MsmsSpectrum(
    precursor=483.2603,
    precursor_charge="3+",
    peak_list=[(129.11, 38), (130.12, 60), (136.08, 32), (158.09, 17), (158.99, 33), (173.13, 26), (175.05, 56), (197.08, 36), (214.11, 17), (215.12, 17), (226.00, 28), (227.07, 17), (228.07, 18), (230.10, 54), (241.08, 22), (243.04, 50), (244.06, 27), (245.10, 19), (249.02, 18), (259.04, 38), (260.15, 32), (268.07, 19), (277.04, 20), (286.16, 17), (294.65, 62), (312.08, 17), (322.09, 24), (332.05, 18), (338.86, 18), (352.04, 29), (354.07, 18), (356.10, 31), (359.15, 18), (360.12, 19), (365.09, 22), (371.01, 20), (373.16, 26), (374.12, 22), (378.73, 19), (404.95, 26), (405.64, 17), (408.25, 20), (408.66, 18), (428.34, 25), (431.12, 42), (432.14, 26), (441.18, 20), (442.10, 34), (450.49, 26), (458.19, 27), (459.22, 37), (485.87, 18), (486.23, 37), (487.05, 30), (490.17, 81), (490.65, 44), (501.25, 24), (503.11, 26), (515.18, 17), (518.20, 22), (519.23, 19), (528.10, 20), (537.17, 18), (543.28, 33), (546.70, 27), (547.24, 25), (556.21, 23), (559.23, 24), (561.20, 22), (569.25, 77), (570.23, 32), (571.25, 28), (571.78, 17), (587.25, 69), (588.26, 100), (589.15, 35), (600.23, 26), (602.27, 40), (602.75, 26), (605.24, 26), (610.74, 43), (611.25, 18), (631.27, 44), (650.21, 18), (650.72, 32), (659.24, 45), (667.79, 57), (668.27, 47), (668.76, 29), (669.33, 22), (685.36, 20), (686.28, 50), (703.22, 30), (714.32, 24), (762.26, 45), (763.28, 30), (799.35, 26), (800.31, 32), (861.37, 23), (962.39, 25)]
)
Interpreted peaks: 175.05 is y1+, 459.22 is y3+, 588.26 is y4+, 703.22 is y5+, 352.04 is y5++, 408.66 is y6++, 490.17 is y7++, 546.70 is y8++, 610.74 is y9++, 667.79 is y10++, 228.07 is b2+, 356.10 is b3+, 373.16 is b6++, 431.12 is b7++, 559.23 is b9++, 158.09 is y1-NH3+, 441.18 is y3-H2O+ or a4+, 136.08 is immonium Y, 589.15 is y4+ 13C
Peptide: INQLYIDEQRR (prob. 99%)
Modifications: none; Molecular formula: C62H102N20O20; Monoisotopic mass: 1446.7579 Da; Precursor error: +0.8 ppm; Backbone bonds with an ion: 10 of 10; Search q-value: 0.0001; From protein: Uncharacterized protein (Tery_2460, Q112A2); Organism: Trichodesmium erythraeum; Precursor neutral mass: 1446.759 Da

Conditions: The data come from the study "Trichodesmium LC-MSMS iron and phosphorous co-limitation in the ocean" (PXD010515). This sample is of Trichodesmium erythraeum IMS101 origin. Sample details: strain: IMS101. Enzyme used for proteolysis: trypsin. The data come from Orbitrap Fusion. MS2 resolution: low (0.5 m/z tolerance).